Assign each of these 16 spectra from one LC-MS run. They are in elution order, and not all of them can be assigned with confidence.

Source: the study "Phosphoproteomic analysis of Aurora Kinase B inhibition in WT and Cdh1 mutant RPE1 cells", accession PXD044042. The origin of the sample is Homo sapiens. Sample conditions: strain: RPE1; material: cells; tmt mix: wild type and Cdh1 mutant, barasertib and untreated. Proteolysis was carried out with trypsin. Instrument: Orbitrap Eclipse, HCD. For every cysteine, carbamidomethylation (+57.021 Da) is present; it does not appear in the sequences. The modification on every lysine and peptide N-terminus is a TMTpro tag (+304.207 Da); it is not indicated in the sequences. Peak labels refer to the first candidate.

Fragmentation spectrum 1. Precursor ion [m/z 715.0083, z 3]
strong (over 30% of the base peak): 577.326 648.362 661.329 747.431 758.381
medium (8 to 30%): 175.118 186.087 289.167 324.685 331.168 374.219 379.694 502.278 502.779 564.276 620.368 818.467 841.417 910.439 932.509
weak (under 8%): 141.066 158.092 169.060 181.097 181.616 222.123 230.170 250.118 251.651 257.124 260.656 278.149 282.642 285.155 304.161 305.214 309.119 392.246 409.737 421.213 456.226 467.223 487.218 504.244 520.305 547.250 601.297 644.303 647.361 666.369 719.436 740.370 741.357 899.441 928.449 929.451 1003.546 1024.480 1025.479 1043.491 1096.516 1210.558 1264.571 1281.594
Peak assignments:
y1: 175.12
y2: 304.16
y3: 467.22
y4: 564.28
y4^2: 282.64
y5: 661.33
y5^2: 331.17
y6: 758.38
y6^2: 379.69
b1: 392.25
b2: 520.31
b3: 577.33
b4: 648.36
b5: 747.43
b6: 818.47
b7: 932.51
b8: 1003.55
y1-NH3: 158.09
y4-NH3: 547.25
y5-NH3: 644.30
y6-H2O: 740.37
y6-NH3: 741.36
y7-H3PO4: 841.42
y7-H3PO4^2: 421.21
y8-H3PO4: 928.45
a4: 620.37
a5: 719.44
QG internal: 186.09
QGA internal: 257.12
VAN internal: 285.16
PPYE internal: 487.22
intact tag: 305.21
Likeliest peptide: SQGAVANANST(+79.97)PPPYER
Certainty: fairly high
Close rivals: none found

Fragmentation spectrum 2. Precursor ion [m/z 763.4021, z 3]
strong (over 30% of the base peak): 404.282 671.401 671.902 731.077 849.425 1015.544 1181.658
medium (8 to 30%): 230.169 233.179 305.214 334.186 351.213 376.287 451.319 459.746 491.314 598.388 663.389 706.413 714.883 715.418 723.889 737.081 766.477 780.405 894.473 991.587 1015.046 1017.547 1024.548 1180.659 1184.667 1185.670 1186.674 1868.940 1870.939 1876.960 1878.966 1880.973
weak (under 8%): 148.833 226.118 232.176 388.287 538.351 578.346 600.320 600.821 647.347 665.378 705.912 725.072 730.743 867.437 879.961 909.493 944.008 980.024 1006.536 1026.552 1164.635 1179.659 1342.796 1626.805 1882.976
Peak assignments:
y1: 451.32
y2: 598.39
y4: 766.48
y6: 991.59
y9^2: 671.40
b1: 404.28
b2: 491.31
b3: 578.35
b4: 665.38
b5: 780.41
y10-H3PO4^2: 705.91
b6-H3PO4: 849.43
b9-H3PO4^2: 600.32
a1: 376.29
precursor-H3PO4^3: 730.74
PPR internal: 351.21
intact tag: 305.21
b9-H3PO4^2 iso1: 600.82
Likeliest peptide: VSSSDS(+79.97)PPRPQPAFK
Certainty: high
Close rivals: none found

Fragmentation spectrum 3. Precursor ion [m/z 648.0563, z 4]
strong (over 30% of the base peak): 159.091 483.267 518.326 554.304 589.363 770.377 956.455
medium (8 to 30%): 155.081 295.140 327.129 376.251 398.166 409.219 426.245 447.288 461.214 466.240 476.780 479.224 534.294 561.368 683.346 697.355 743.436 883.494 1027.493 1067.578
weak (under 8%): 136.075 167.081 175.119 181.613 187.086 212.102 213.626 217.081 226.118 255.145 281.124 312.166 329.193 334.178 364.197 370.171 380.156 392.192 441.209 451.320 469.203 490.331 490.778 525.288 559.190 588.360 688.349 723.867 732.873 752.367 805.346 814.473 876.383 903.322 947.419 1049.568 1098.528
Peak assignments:
y1: 175.12
y3: 329.19
y4: 426.25
y4^2: 213.63
y5: 483.27
y6: 554.30
y7: 683.35
y8: 770.38
y9: 956.46
y10: 1027.49
y11: 1098.53
b1: 376.25
b2: 447.29
b3: 518.33
b4: 589.36
b6: 743.44
b7: 814.47
y2-NH3: 255.15
y3-NH3: 312.17
y4-NH3: 409.22
y5-NH3: 466.24
y8-H2O: 752.37
b8-H3PO4: 883.49
b10-H3PO4: 1067.58
a3: 490.33
a4: 561.37
PG internal: 155.08
PGG internal: 212.10
SE internal: 217.08
APG internal: 226.12
PGGD internal: 327.13
PGGDA internal: 398.17
PGGDAA internal: 469.20
imm W: 159.09
Likeliest peptide: AAAAPGAS(+79.97)PSPGGDAAWSEAGPGPR
Certainty: fairly high
Close rivals: none found

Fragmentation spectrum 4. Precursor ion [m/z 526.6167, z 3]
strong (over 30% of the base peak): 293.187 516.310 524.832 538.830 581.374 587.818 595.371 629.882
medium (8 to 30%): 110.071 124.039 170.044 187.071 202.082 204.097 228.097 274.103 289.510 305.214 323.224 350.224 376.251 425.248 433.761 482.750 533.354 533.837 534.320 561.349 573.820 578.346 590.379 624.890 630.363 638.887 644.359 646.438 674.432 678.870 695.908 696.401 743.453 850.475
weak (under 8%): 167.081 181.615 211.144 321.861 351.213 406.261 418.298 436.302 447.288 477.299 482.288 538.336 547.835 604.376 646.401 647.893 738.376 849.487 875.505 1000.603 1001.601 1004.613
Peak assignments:
y2: 204.10
b1: 376.25
b2: 447.29
b6^2: 482.75
b8^2: 587.82
b9^2: 644.36
y2-NH3: 187.07
y3-NH3: 274.10
y8-H2O: 849.49
y8-NH3: 850.48
y8-H2O^2: 425.25
b3-H3PO4: 516.31
b6-H3PO4^2: 433.76
b7-H3PO4^2: 482.29
b8-H3PO4^2: 538.83
b9-H3PO4^2: 595.37
b10-H3PO4^2: 638.89
b10-H2O^2: 678.87
b11-H3PO4^2: 695.91
SN internal: 202.08
PL internal: 211.14
PPR internal: 351.21
PPRPL internal: 561.35
PPRPLL internal: 674.43
intact tag: 305.21
Likeliest peptide: AAS(+79.97)PPRPLLSNA
Certainty: high
Close rivals: none found

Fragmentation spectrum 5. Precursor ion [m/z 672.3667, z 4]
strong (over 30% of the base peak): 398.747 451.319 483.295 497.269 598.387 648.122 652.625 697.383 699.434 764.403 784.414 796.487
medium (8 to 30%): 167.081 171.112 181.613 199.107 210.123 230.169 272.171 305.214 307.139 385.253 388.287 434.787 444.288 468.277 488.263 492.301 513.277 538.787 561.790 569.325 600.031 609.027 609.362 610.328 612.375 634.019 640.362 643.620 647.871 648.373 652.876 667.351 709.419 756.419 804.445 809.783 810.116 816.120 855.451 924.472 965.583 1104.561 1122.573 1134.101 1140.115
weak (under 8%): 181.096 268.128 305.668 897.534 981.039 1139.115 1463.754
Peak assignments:
y2: 272.17
y5: 513.28
y6: 610.33
y6^2: 305.67
y7: 667.35
y8: 764.40
y19-H2O^2: 1104.56
b3-NH3: 612.38
b7-H3PO4: 965.58
b7-H3PO4^2: 483.30
precursor-H3PO4^4: 647.87
intact tag: 305.21
Likeliest peptide: RPAPAVS(+79.97)PGSWKPGPPGSPR
Certainty: fairly high
Close rivals: none found

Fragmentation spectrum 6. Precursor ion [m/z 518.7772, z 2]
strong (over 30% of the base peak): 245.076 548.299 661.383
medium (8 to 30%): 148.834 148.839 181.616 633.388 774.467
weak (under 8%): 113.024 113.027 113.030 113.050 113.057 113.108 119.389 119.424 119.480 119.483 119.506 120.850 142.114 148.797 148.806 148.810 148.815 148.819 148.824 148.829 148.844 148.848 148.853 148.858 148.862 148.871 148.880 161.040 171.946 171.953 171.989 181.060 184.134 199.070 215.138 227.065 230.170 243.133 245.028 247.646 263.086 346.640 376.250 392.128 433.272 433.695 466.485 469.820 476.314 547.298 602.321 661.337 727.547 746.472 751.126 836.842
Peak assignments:
y2: 263.09
b1: 376.25
b2: 433.27
b3: 548.30
b4: 661.38
b5: 774.47
y2-H2O: 245.08
a4: 633.39
a5: 746.47
LE-CO internal: 215.14
LE internal: 243.13
Likeliest peptide: AGDLLED
Certainty: fairly high
Close rivals: none found

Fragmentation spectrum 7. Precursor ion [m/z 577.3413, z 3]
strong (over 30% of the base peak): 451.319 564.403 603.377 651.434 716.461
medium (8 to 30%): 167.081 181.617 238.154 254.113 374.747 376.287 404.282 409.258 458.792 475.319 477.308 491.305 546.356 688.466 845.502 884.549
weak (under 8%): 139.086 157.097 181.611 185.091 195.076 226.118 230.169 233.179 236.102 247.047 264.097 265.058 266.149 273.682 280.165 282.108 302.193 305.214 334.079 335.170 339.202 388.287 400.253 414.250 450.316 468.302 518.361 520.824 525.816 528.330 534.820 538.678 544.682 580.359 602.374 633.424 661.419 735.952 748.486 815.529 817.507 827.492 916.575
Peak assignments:
y1: 451.32
y2: 564.40
y3: 651.43
y4: 748.49
y4^2: 374.75
b1: 404.28
b2: 475.32
b3: 546.36
b4: 603.38
b5: 716.46
b6: 815.53
y3-H2O: 633.42
y5-H3PO4: 817.51
y5-H3PO4^2: 409.26
y6-H3PO4: 916.58
y6-H3PO4^2: 458.79
b7-H3PO4: 884.55
a1: 376.29
a3: 518.36
a5: 688.47
precursor-H3PO4^3: 544.68
PS-CO internal: 157.10
PS-H2O internal: 167.08
PS internal: 185.09
S(+79.97)P-H2O internal: 247.05
S(+79.97)P internal: 265.06
intact tag: 305.21
Likeliest peptide: VAAGLVS(+79.97)PSLK
Certainty: high
Close rivals: none found

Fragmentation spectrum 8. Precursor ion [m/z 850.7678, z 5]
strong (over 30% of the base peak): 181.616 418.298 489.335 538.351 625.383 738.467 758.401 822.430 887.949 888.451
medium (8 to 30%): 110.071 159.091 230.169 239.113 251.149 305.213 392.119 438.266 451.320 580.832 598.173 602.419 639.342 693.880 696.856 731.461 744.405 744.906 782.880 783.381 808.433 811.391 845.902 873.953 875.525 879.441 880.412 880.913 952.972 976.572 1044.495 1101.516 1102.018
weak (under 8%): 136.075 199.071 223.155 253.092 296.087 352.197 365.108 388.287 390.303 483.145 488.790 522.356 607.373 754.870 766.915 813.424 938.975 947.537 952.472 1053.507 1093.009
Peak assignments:
y1: 451.32
y2: 538.35
y3: 625.38
y4: 738.47
y5: 875.53
y5^2: 438.27
y6: 976.57
y6^2: 488.79
y8^2: 639.34
y9^2: 696.86
y11^2: 782.88
y12^2: 811.39
b1: 418.30
b2: 489.34
b3: 602.42
b4: 731.46
b6: 947.54
b8^2: 580.83
b10^2: 693.88
b11^2: 758.40
b12^2: 822.43
b13^2: 887.95
b14^2: 952.47
y3-H2O: 607.37
y13-H3PO4^2: 845.90
b12-H2O^2: 813.42
b13-NH3^2: 879.44
b16-H3PO4^2: 1044.50
b17-H3PO4^2: 1101.52
a1: 390.30
HL-CO internal: 223.16
TH internal: 239.11
HL internal: 251.15
THL internal: 352.20
imm H: 110.07
imm W: 159.09
intact tag: 305.21
y11^2 iso1: 783.38
b13^2 iso1: 888.45
b14^2 iso1: 952.97
b17-H3PO4^2 iso1: 1102.02
Likeliest peptide: IALESEGRPEEQMES(+79.97)DNCS(+79.97)GGDDDWTHLSSK as its M+2 isotope
Certainty: high
Close rivals: none found

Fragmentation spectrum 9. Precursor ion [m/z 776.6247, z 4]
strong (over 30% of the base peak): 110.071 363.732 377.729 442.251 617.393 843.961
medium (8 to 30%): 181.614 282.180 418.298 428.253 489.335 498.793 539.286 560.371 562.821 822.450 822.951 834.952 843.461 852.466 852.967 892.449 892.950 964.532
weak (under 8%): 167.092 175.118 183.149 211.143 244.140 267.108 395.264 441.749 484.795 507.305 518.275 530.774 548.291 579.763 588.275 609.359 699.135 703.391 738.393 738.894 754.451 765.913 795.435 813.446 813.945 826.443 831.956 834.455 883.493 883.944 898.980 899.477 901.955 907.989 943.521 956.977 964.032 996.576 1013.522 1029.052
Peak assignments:
y1: 175.12
b1: 418.30
b2: 489.34
b3: 560.37
b4: 617.39
b5: 754.45
b5^2: 377.73
b6: 883.49
b6^2: 442.25
b7: 996.58
b7^2: 498.79
b8^2: 562.82
y2-H3PO4: 244.14
PL-CO internal: 183.15
PL internal: 211.14
HE internal: 267.11
PLA internal: 282.18
PLAI internal: 395.26
PLAIVD internal: 609.36
imm H: 110.07
Likeliest peptide: LAAGHELQPLAIVDQRPSS(+79.97)RAS(+79.97)S(+79.97)R
Certainty: very low
Close rivals: LAAGHELQPLAIVDQRPS(+79.97)SRAS(+79.97)S(+79.97)R [very low]; LAAGHELQPLAIVDQRPS(+79.97)S(+79.97)RASS(+79.97)R [very low]; LAAGHELQPLAIVDQRPS(+79.97)S(+79.97)RAS(+79.97)SR [very low]

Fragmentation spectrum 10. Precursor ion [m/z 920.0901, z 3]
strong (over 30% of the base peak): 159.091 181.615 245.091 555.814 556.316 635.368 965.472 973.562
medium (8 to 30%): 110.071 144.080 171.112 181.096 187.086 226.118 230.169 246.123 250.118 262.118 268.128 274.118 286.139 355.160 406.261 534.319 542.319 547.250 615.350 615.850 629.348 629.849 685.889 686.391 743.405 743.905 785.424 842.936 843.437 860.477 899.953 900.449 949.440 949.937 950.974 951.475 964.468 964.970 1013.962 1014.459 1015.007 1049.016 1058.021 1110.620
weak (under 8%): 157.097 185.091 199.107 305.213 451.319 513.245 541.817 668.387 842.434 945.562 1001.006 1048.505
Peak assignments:
y2: 262.12
y5: 547.25
b1: 406.26
b2: 534.32
b3: 635.37
b5: 860.48
b6: 973.56
b7: 1110.62
b7^2: 555.81
b8^2: 629.35
b9^2: 685.89
b10^2: 743.41
b12-H3PO4^2: 842.43
b13-H3PO4^2: 899.95
b14-H3PO4^2: 964.47
a6: 945.56
SPT-H2O internal: 268.13
SPT internal: 286.14
HFLD internal: 513.25
imm H: 110.07
imm W: 159.09
intact tag: 305.21
b7^2 iso1: 556.32
b8^2 iso1: 629.85
b10^2 iso1: 743.91
b12-H3PO4^2 iso1: 842.94
b12-H3PO4^2 iso2: 843.44
Likeliest peptide: TQTPQLHFLDT(+79.97)DDEVSPTSWG
Certainty: fairly high
Close rivals: none found

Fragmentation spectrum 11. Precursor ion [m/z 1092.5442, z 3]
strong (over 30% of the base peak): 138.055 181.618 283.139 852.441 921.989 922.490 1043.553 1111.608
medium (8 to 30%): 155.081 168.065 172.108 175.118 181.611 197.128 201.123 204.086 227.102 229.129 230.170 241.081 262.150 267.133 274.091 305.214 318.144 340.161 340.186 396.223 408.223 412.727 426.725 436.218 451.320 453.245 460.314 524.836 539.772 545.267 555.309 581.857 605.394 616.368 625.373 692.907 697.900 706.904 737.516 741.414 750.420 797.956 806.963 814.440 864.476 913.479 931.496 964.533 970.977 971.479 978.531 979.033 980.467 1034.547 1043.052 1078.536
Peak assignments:
y2: 267.13
y10: 980.47
b1: 737.52
b11^2: 970.98
b3-H3PO4^2: 460.31
b4-H3PO4^2: 524.84
b5-H3PO4^2: 581.86
b6-H3PO4^2: 625.37
b7-H3PO4^2: 706.90
b8-H3PO4^2: 750.42
b9-H3PO4^2: 806.96
b10-H3PO4^2: 864.48
b11-H3PO4^2: 921.99
b12-H3PO4^2: 978.53
b13-H3PO4^2: 1043.05
PGQ internal: 283.14
GPGQ internal: 340.16
PGQL internal: 396.22
intact tag: 305.21
b11-H3PO4^2 iso1: 922.49
b11^2 iso1: 971.48
b12-H3PO4^2 iso1: 979.03
b13-H3PO4^2 iso1: 1043.55
Likeliest peptide: KIS(+79.97)ENSYSLDDLEIGPGQLSSSTF
Certainty: high
Close rivals: none found

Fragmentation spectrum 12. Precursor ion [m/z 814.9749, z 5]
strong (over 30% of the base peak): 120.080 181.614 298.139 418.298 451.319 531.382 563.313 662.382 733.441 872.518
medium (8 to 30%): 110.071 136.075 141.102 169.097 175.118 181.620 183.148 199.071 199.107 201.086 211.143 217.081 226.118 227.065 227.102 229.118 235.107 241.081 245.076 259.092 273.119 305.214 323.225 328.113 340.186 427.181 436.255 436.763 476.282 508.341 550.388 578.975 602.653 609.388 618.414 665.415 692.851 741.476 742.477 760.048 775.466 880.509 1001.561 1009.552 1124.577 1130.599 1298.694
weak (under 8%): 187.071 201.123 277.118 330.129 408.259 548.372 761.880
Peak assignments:
y1: 175.12
y4: 476.28
y5: 563.31
y6: 662.38
y7: 775.47
y8: 872.52
y8^2: 436.76
y9: 1001.56
y10: 1130.60
y12: 1298.69
b1: 418.30
b2: 531.38
b3: 618.41
b4: 733.44
b5: 880.51
b6: 1009.55
b7: 1124.58
PA-CO internal: 141.10
PA internal: 169.10
PL-CO internal: 183.15
GE internal: 187.07
TD-H2O internal: 199.07
EP-CO internal: 199.11
AE internal: 201.09
IS internal: 201.12
PL internal: 211.14
TD internal: 217.08
ED-H2O internal: 227.07
EP internal: 227.10
LD internal: 229.12
AY internal: 235.11
EE-H2O internal: 241.08
ED internal: 245.08
EE internal: 259.09
FE internal: 277.12
EPA internal: 298.14
AEE internal: 330.13
EPL internal: 340.19
EPAE internal: 427.18
imm F: 120.08
imm Y: 136.08
intact tag: 305.21
Likeliest peptide: LISDFEDT(+79.97)DGEGGAYTDNELDEPAEEPLVSSITR as its M+2 isotope
Certainty: low
Close rivals: LISDFEDTDGEGGAYT(+79.97)DNELDEPAEEPLVSSITR as its M+2 isotope [very low]; LISDFEDTDGEGGAY(+79.97)TDNELDEPAEEPLVSSITR as its M+2 isotope [very low]

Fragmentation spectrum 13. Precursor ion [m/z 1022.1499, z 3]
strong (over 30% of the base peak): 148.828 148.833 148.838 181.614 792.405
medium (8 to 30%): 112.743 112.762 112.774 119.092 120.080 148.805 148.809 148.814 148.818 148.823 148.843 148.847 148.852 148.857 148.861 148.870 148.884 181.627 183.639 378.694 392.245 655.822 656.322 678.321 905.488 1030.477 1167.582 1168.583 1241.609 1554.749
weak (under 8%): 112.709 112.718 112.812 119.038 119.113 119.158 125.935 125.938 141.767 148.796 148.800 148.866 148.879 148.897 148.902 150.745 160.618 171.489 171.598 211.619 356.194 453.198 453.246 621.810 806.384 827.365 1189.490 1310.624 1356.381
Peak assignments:
y6: 678.32
y7: 806.38
y9: 1030.48
b1: 392.25
b5: 792.41
b6: 905.49
b8: 1167.58
y3-NH3: 356.19
imm F: 120.08
b8 iso1: 1168.58
Likeliest peptide: SPSTDIFDMIPFS(+79.97)PISHQSSMPTR as its M+2 isotope
Certainty: medium
Close rivals: SPSTDIFDMIPFSPIS(+79.97)HQSSMPTR as its M+2 isotope [very low]

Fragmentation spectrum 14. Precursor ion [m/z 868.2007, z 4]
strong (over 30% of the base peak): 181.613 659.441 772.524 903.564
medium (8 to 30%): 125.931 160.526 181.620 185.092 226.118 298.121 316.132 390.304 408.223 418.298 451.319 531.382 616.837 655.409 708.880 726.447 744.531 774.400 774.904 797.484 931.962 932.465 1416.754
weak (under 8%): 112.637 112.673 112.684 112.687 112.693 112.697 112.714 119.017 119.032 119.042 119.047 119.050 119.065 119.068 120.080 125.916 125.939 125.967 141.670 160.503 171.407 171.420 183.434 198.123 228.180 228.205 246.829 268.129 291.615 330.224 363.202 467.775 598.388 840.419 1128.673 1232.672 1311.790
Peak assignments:
y1: 451.32
y2: 598.39
y3: 655.41
y4: 726.45
y5: 797.48
y6^2: 467.78
y9: 1232.67
y9^2: 616.84
y11: 1416.75
y11^2: 708.88
y12^2: 774.40
y15^2: 931.96
b1: 418.30
b2: 531.38
b3: 659.44
b4: 772.52
b5: 903.56
b7: 1128.67
a1: 390.30
a4: 744.53
PS internal: 185.09
PQ-CO internal: 198.12
PQ internal: 226.12
PSM-H2O internal: 298.12
PSM internal: 316.13
imm F: 120.08
y12^2 iso1: 774.90
y15^2 iso1: 932.47
Likeliest peptide: ILQLMPQLS(+79.97)PTPSMMPSPNSHAAGFK as its M+1 isotope
Certainty: medium
Close rivals: ILQLMPQLSPT(+79.97)PSMMPSPNSHAAGFK as its M+1 isotope [very low]

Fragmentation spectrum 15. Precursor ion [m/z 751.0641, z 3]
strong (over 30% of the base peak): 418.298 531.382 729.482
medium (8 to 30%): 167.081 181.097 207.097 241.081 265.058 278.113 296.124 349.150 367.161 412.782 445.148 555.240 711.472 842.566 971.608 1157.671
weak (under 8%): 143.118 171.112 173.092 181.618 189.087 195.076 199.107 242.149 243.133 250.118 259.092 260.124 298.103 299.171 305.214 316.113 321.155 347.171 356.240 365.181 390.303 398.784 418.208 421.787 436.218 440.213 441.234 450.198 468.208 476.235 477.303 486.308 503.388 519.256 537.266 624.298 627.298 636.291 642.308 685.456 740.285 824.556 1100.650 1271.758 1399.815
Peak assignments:
y2: 207.10
y5: 476.24
y7: 740.29
b1: 418.30
b2: 531.38
b4: 729.48
b5: 842.57
b6: 971.61
b7: 1100.65
b8: 1157.67
y2-H2O: 189.09
y3-H2O: 260.12
y7-H3PO4: 642.31
b4-H2O: 711.47
b5-H2O: 824.56
a1: 390.30
a2: 503.39
GL-CO internal: 143.12
GL internal: 171.11
TA internal: 173.09
PT-H2O internal: 181.10
PT internal: 199.11
EE-H2O internal: 241.08
LQ internal: 242.15
LE internal: 243.13
EE internal: 259.09
PS(+79.97) internal: 265.06
EEG-H2O internal: 298.10
GLQ internal: 299.17
EEG internal: 316.11
PTLE internal: 441.23
PTLEEG internal: 627.30
intact tag: 305.21
Likeliest peptide: IIPTLEEGLQLPS(+79.97)PTATS
Certainty: high
Close rivals: none found

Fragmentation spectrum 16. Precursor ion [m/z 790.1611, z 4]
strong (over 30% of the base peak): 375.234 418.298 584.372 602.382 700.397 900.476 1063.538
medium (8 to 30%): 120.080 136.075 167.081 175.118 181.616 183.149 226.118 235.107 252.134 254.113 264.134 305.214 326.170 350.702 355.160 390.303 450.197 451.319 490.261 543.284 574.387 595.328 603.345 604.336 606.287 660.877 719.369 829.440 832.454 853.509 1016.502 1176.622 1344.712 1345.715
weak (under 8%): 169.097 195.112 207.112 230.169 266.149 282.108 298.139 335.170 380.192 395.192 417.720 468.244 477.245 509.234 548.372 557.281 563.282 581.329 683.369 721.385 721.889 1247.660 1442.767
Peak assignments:
y1: 175.12
y3: 375.23
y4: 490.26
y5: 603.35
y6: 700.40
y6^2: 350.70
y7: 829.44
y8: 900.48
y9: 1063.54
y10: 1176.62
y11: 1247.66
y12: 1344.71
y13^2: 721.39
b1: 418.30
b3: 602.38
b6: 853.51
y6-NH3: 683.37
b3-H2O: 584.37
a1: 390.30
a3: 574.39
PA internal: 169.10
PP internal: 195.11
YA-CO internal: 207.11
PQ internal: 226.12
YA internal: 235.11
PPG internal: 252.13
PPA internal: 266.15
AEP internal: 298.14
PLD internal: 326.17
PQE internal: 355.16
PGPQ internal: 380.19
PQEL internal: 468.24
PPGPQ internal: 477.25
PGPQE internal: 509.23
PQELL internal: 581.33
PPGPQE internal: 606.29
imm Y: 136.08
intact tag: 305.21
y13^2 iso1: 721.89
y12 iso1: 1345.72
Likeliest peptide: LPSPPGPQELLDS(+79.97)PPALYAEPLDSLR as its M+1 isotope
Certainty: high
Close rivals: none found